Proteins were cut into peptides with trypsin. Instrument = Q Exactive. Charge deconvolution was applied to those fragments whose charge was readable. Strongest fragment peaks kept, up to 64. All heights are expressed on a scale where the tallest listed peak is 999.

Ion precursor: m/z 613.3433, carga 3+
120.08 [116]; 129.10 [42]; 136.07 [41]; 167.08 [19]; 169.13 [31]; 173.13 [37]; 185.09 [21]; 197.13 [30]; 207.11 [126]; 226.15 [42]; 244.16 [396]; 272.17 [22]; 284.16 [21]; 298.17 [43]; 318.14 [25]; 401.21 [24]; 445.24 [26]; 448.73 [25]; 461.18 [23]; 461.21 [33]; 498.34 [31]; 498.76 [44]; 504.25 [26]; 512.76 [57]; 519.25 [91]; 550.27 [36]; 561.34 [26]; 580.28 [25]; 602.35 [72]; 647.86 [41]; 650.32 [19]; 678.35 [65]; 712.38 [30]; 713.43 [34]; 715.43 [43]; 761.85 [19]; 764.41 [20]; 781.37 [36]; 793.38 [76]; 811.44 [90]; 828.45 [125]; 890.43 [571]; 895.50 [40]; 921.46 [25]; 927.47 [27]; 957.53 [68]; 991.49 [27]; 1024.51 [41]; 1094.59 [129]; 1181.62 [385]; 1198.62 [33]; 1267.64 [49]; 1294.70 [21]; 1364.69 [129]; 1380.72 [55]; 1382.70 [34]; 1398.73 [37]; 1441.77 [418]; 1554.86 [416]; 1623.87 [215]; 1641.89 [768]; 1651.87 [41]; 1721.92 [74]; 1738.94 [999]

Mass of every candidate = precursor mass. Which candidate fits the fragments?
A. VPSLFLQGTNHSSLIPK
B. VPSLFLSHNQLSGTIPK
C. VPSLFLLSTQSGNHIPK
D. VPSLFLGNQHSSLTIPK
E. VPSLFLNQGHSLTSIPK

B

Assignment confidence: 99%
Peak labels: 244.16 (y2 +PK) | 602.35 (y6) | 715.43 (y7 +L) | 957.53 (y9 +NQ) | 1094.59 (y10 +H) | 1181.62 (y11 +S) | 1294.70 (y12 +L) | 647.86 (y12++) | 1441.77 (y13 +F) | 1554.86 (y14 +L) | 1641.89 (y15 +S) | 1738.94 (y16 +P) | 197.13 (b2 +VP) | 284.16 (b3 +S) | 1380.72 (b13) | 129.10 (y1-H2O) | 226.15 (y2-H2O) | 712.38 (y13-H2O++) | 1623.87 (y15-H2O) | 1721.92 (y16-NH3) | 169.13 (a2) | 167.08 (internal PS-H2O) | 185.09 (internal PS) | 298.17 (internal PSL) | 445.24 (internal PSLF) | 120.08 (imm F)